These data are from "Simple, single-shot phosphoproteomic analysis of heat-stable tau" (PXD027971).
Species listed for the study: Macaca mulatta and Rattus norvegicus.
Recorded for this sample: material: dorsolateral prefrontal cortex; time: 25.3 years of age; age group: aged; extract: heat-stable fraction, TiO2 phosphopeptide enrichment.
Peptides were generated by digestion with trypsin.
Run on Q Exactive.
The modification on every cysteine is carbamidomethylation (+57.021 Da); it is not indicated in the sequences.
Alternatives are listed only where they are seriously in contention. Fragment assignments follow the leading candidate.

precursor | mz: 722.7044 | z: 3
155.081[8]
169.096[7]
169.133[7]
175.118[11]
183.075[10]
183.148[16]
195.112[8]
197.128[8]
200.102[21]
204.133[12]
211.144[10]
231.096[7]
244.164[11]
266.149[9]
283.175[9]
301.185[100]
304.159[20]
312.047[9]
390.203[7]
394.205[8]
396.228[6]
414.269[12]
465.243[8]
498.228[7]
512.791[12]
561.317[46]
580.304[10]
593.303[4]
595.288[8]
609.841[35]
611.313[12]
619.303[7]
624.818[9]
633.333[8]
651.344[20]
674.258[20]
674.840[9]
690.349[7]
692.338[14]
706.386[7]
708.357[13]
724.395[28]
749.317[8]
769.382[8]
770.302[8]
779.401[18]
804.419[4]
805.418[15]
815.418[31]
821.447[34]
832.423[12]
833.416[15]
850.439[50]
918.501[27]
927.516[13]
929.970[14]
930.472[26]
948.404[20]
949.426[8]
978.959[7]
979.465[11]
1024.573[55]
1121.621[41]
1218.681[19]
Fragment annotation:
  204.133 y2
  301.185 y3
  414.269 y4
  927.516 y10
  1024.573 y11
  512.791 y11²⁺
  1121.621 y12
  561.317 y12²⁺
  1218.681 y13
  609.841 y13²⁺
  200.102 b2
  749.317 b7
  948.404 b9
  283.175 y3-H2O
  183.075 b2-NH3
  651.344 b7-H3PO4
  779.401 b8-H3PO4
  850.439 b9-H3PO4
  155.081 internal-PG
  169.096 internal-AP
  169.133 internal-PV-CO
  183.148 internal-LP-CO
  195.112 internal-PP
  197.128 internal-PV
  211.144 internal-LP
  266.149 internal-APP
  394.205 internal-QAPP
  498.228 internal-PGGSAQ
Likeliest peptide: AQSVS[+79.9663]PVQAPPPGGSAQLLPGK
Est. probability: 0.75
Other possibilities: AQS[+79.9663]VSPVQAPPPGGSAQLLPGK (prob. 0.15)
Same sequence; the site is what is uncertain.
Measured neutral mass: 2165.091 Da